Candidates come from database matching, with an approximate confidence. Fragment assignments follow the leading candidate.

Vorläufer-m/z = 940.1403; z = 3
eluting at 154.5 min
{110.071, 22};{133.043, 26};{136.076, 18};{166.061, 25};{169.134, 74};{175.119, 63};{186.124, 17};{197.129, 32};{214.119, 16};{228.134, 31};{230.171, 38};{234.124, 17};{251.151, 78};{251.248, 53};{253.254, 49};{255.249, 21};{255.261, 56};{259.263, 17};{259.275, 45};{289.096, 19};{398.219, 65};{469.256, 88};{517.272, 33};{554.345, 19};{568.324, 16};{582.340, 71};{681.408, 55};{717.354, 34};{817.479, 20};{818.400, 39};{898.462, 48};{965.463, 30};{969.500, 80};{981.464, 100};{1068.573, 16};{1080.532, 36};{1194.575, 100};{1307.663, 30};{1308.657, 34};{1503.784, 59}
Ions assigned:
- 110.071: immonium H
- 133.043: immonium C(cam)
- 136.076: immonium Y
- 169.134: int(PV-CO)
- 175.119: y1
- 186.124: int(NV-CO)
- 197.129: int(PV)
- 214.119: int(NV)
- 228.134: int(IN)
- 251.151: b2
- 289.096: int(C(cam)GA)
- 398.219: b3
- 469.256: b4
- 517.272: y4
- 554.345: a5
- 582.340: b5
- 681.408: b6
- 717.354: y6
- 818.400: y7
- 898.462: b8
- 969.500: b9
- 981.464: y8
- 1068.573: b10
- 1080.532: y9
- 1194.575: y10
- 1307.663: y11
- 1308.657: y11 13C
- 1503.784: y13
Rank 1: IHFALVC(cam)GAVSC(cam)PVINVYTAENLDR
Conf.: 0.99
Molecular formula: C124H196N34O37S2
Source protein: DUF547 domain-containing protein (MGAL_10B021965, A0A8B6DNY9)
Precursor neutral mass: 2817.399 Da
Order taken from the database: I1-H2, C7-G8, S11-C12, P13-V14, A20-E21, N22-D24

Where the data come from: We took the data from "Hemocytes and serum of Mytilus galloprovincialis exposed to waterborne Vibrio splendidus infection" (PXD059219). Taxonomy: Mytilus galloprovincialis. Sample details: run type: fraction series; material: hemocytes; tmt mix: 5 control and 5 Vibrio splendidus infected pools; fraction: high pH fraction 6. The digesting enzyme was trypsin. Source instrument: LTQ Orbitrap Elite.